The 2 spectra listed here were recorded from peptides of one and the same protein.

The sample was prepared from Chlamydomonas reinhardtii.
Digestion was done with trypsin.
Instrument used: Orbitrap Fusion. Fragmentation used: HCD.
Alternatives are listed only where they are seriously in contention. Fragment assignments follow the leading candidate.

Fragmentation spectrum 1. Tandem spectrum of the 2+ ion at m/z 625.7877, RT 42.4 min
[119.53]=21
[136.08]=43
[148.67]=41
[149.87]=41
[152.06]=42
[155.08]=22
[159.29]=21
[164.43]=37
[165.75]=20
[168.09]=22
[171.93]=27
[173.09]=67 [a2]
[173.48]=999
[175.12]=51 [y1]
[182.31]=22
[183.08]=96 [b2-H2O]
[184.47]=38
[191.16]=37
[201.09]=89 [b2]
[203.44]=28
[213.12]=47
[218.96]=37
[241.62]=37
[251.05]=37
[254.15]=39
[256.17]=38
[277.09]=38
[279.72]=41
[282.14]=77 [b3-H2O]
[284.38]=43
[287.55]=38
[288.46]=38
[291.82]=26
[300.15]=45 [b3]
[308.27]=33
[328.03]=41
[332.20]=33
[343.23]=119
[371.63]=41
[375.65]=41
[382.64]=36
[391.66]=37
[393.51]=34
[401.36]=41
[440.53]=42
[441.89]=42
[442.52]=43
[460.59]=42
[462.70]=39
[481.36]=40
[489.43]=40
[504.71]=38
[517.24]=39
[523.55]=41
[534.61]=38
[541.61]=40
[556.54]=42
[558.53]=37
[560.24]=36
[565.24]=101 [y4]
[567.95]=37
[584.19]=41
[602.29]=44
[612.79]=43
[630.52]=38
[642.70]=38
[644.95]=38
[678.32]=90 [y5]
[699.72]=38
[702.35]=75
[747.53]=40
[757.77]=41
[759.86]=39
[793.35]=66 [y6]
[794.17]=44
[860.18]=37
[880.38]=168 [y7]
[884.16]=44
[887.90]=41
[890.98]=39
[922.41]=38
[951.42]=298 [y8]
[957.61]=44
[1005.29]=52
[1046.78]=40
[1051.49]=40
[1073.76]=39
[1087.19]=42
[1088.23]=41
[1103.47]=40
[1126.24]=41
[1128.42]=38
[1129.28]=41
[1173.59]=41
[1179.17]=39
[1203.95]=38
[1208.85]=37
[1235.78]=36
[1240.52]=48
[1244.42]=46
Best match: EAVASDIEC[Carbamidomethyl]TR (confident)

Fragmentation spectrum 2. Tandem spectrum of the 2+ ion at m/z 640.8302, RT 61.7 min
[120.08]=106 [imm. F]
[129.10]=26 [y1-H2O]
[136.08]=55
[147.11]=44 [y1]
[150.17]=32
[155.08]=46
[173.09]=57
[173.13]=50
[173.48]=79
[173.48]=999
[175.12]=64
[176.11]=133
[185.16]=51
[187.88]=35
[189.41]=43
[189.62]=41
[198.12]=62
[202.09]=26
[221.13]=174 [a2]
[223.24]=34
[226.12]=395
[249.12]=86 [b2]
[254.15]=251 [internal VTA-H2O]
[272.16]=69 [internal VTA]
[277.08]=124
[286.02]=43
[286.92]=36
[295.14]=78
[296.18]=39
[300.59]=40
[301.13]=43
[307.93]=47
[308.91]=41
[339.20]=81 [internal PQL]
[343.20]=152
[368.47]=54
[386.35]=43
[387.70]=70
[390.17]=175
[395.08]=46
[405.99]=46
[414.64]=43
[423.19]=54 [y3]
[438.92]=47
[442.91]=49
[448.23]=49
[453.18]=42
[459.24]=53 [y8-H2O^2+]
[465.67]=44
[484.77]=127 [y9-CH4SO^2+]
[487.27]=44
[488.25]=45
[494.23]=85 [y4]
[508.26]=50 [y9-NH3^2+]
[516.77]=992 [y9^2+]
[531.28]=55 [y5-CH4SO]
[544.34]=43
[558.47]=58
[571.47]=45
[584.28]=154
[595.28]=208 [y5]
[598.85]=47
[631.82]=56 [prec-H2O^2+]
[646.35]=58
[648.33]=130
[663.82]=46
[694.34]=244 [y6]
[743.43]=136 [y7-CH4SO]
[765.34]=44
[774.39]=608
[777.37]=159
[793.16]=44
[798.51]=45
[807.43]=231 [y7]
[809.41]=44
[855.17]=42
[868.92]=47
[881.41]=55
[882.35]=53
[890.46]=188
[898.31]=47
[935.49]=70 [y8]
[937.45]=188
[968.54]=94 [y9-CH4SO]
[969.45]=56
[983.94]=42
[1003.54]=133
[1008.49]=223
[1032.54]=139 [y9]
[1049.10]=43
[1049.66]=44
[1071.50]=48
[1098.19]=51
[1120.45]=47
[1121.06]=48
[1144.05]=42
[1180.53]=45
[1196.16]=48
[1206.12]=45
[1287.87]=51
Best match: FTPQLVTAM[Oxidation]EK (confident)

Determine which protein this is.
Thioredoxin domain-containing protein (CHLRE_02g093750v5, A0A2K3E1G0).

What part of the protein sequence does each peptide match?
FTPQLVTAMEK (228-238), EAVASDIECTR (311-321).

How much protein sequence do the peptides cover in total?
22 out of 470 residues (5%).